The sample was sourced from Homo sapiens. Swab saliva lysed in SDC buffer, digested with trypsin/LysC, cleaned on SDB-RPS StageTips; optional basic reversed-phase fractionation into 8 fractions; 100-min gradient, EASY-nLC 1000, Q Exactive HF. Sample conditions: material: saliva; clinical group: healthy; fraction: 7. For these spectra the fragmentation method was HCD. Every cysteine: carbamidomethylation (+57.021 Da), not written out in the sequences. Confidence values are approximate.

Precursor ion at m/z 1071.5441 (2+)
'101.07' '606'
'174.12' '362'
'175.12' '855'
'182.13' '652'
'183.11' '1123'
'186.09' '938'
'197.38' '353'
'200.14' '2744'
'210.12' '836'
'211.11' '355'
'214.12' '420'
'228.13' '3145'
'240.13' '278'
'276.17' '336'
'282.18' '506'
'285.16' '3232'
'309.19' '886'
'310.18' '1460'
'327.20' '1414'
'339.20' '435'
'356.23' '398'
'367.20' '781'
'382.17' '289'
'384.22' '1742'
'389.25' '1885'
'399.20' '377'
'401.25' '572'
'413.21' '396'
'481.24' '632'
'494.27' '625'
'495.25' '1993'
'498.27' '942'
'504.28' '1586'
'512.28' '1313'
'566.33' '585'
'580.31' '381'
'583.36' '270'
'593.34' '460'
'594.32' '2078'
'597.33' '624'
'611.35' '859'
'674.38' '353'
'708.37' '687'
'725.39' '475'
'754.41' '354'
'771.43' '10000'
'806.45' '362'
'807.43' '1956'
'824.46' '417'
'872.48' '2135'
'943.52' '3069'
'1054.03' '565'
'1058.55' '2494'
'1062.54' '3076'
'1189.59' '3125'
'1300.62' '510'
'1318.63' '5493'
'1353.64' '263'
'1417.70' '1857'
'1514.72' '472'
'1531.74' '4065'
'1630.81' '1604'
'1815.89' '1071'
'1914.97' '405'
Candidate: QVVGQVNVEMDATPGIDLTR
ID confidence: 0.99
Modified residues: none; Molecular formula: C90H152N26O32S; Monoisotopic mass: 2141.0787 Da; Error: -2.3 ppm; Share of listed intensity explained: 90%; Bonds covered: 17 of 19
Peak labels: 771.43 is y7, 1318.63 is y12, 1531.74 is y14, 285.16 is int. VGQ, 228.13 is b2, 1189.59 is y11, 1062.54 is precursor-H2O^2, 943.52 is y9, 200.14 is a2, 1058.55 is y10, 872.48 is y8, 594.32 is b6-NH3, 495.25 is b5-NH3, 807.43 is b8-NH3, 389.25 is y3, 1417.70 is y13, 384.22 is b4, 1630.81 is y15, 504.28 is y4, 310.18 is b3-NH3, 327.20 is b3, 512.28 is b5, 1815.89 is y17, 186.09 is int. GQ, 309.19 is b3-H2O, 611.35 is b6, 175.12 is y1, 210.12 is b2-H2O, 367.20 is b4-NH3, 708.37 is b7-NH3, 494.27 is b5-H2O, 101.07 is a1, 1300.62 is y12-H2O, 725.39 is b7, 1514.72 is y14-NH3, 593.34 is b6-H2O, 214.12 is int. VN, 824.46 is b8, 1914.97 is y18, 356.23 is a4, 399.20 is int. GQVN, 806.45 is b8-H2O, 211.11 is b2-NH3, 754.41 is y7-NH3, 674.38 is y6, 276.17 is y2, 583.36 is a6, 1353.64 is b13-H2O